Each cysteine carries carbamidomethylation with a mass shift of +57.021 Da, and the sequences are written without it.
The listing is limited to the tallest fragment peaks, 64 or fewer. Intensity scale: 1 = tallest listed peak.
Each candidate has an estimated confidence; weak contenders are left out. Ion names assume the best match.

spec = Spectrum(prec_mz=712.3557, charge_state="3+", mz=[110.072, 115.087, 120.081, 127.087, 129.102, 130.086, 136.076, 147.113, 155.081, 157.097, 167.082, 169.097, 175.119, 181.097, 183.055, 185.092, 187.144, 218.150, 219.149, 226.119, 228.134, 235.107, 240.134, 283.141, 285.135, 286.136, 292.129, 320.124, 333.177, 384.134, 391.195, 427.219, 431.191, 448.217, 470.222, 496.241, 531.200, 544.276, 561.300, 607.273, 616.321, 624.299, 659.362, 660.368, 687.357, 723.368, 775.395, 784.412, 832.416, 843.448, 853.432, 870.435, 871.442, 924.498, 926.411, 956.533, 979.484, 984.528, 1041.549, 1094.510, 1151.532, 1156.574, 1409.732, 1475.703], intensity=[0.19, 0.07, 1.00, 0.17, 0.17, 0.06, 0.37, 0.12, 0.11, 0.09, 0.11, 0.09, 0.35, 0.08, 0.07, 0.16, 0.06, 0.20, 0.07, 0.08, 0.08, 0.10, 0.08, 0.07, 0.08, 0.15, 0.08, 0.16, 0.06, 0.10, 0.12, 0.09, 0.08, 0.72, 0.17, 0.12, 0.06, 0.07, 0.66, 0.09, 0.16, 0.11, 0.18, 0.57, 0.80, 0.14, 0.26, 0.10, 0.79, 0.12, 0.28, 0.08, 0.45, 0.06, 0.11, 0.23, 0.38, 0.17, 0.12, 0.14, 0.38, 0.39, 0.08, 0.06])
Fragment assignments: y(1) +R 175.119; y(3) +SE 391.195; y(5) +LG 561.300; y(6) +V 660.368; y(7) +D 775.395; y(8) +G 832.416; y(9) +F 979.484; y(10) +D 1094.510; y(11) +G 1151.532; b(2) +YQ 292.129; b(5) +RPA 616.321; b(6) +A 687.357; b(7) +P 784.412; b(8) +S 871.442; b(9) +L 984.528; b(10) +G 1041.549; b(11) +D 1156.574; b(14) +FGD 1475.703; y(5)-NH3 544.276; y(12)-NH3 2+ 624.299; b(8)-H2O 853.432; b(8)-H2O 2+ 427.219; a(6) 659.362; a(8) 843.448; a(9) 956.533; internal PS-CO 157.097; internal PS-H2O 167.082; internal PA 169.097; internal PS 185.092; internal PAA 240.134; internal LGD 286.136; internal GDF 320.124; internal PSLGD 470.222; imm. F 120.081; imm. Y 136.076
ID: YQRPAAPSLGDFGDVLGSER, probability 0.99
Theoretical neutral mass: 2134.0443 Da; Precursor error: +0.4 ppm; Share of listed intensity explained: 73%; Bond coverage: 14 of 19; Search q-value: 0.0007; Residues whose order the peaks leave open: Y1-Q2, R3-A5, L16-G17, S18-E19

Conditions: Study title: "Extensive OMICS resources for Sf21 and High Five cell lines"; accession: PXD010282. Species in the dataset: Spodoptera frugiperda and Trichoplusia ni. Sample conditions: strain: Sf21; material: cells; extract: tryptic peptides, high pH reversed-phase prefractionated; method: MaxQuant Andromeda peak list, HCD FTMS. The protein sample was treated with trypsin for digestion. Fragment peaks have been charge-reduced to 1+ wherever their charge could be determined.